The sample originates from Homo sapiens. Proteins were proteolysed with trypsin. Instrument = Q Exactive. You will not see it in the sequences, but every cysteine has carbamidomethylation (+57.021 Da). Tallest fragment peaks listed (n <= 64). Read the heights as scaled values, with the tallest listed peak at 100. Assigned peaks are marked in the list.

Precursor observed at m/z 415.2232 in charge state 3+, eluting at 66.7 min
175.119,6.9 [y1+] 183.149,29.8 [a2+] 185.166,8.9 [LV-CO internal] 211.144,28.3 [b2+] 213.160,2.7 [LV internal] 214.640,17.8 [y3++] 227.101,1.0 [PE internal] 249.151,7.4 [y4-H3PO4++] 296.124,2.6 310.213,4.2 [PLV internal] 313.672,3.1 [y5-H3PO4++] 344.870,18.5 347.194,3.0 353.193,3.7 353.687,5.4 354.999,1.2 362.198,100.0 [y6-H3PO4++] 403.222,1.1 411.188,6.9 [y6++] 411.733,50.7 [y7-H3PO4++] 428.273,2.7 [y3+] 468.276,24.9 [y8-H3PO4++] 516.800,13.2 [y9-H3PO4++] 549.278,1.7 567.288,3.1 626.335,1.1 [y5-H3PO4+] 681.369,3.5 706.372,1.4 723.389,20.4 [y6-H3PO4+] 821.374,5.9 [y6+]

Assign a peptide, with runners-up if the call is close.
LPLVPES[Phospho]PRR
Assignment confidence: 99%
Competing matches: -